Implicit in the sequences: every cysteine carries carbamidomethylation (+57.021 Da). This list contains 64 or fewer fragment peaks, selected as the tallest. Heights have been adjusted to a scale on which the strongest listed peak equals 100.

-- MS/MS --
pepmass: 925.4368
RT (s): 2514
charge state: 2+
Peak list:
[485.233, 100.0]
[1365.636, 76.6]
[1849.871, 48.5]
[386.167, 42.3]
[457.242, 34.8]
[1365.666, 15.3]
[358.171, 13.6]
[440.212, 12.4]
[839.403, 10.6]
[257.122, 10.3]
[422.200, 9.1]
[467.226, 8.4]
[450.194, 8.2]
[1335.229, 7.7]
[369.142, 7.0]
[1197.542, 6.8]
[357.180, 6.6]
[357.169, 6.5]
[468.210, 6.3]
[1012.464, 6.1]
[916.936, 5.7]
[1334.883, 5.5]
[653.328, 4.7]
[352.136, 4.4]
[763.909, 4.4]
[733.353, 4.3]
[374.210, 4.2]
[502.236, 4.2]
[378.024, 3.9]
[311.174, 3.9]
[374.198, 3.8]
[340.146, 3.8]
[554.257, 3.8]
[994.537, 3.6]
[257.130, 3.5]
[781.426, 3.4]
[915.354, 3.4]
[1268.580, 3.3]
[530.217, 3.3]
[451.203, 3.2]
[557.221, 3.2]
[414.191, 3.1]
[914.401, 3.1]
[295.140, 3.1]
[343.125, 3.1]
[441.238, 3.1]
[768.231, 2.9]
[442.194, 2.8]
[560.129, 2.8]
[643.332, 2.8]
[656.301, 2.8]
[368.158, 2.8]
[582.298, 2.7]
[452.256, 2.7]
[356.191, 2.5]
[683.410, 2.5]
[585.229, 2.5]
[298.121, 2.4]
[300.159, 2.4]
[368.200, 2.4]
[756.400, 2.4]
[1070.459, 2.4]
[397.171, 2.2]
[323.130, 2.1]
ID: AGQEVPAWDDVETSFAK, probability 90%
Elemental formula: C82H120N20O29; Calculated monoisotopic mass: 1848.8530 Da; Intensity explained: 70%; Bond coverage: 7 of 16; Neutral mass: 1848.859 Da; Termini: one end was not made by the enzyme; Order taken from the database: A1-Q3, D9-T13, S14-K17
What each peak is: 485.233 is b5+, 1365.636 is y12+, 1849.871 is prec+, 386.167 is b4+, 457.242 is a5+, 358.171 is a4+, 440.212 is y8-NH3++, 839.403 is b8+, 257.122 is b3+, 467.226 is b5-H2O+, 369.142 is b4-NH3+, 1197.542 is y10+, 357.180 is int. QEV, 468.210 is b5-NH3+, 916.936 is prec-NH3++, 653.328 is b7+, 1268.580 is y11+, 368.158 is b4-H2O+, 582.298 is b6+, 452.256 is y4+, 585.229 is int. PAWDD

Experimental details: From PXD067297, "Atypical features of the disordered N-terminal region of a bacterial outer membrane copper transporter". The material is from Caulobacter vibrioides NA1000. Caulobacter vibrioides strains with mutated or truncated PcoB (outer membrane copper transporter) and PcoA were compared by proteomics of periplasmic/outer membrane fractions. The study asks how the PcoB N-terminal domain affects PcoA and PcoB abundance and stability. Cleavage enzyme: trypsin. Instrument of acquisition: timsTOF Pro.